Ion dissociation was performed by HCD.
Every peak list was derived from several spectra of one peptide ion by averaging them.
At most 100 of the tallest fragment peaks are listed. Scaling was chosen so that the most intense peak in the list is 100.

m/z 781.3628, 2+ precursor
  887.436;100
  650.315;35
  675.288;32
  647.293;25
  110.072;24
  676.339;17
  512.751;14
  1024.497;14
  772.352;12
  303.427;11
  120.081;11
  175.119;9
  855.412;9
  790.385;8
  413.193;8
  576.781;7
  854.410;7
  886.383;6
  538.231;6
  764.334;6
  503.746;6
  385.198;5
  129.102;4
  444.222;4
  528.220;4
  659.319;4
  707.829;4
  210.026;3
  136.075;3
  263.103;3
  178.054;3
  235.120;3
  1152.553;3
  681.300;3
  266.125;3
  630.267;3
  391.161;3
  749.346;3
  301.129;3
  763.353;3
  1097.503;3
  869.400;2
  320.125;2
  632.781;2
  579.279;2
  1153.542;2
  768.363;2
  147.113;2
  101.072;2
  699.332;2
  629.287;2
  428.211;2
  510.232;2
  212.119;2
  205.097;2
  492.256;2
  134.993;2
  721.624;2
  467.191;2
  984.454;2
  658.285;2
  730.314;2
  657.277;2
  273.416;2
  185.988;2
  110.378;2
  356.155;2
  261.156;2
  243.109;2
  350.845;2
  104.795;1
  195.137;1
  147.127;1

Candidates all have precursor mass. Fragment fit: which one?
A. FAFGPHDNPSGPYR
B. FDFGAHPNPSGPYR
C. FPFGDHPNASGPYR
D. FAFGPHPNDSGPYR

B, sequence FDFGAHPNPSGPYR. The b and y ions that match come to 8 for A, 17 for B, 6 for C and 4 for D.

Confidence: confident, 99%
Identified fragments: 110.07: immonium H, 120.08: immonium F, 136.08: immonium Y, 175.12: y(1), 205.10: int. FG, 235.12: int. HP, 263.10: b(2), 266.13: int. GAH, 320.13: int. DFG, 356.16: int. NPSG, 391.16: int. DFGA, 413.19: int. FGAH, 444.22: y(8)^2, 467.19: b(4), 492.26: y(4), 503.75: y(9)-H2O^2, 510.23: a(5), 512.75: y(9)^2, 538.23: b(5), 576.78: y(11)^2, 647.29: a(6), 650.32: y(12)^2, 657.28: b(6)-H2O, 659.32: y(6)-NH3, 675.29: b(6), 676.34: y(6), 707.83: y(13)^2, 790.39: y(7), 886.38: b(8), 887.44: y(8), 1024.50: y(9), 1152.55: y(11), 1153.54: y(11)+i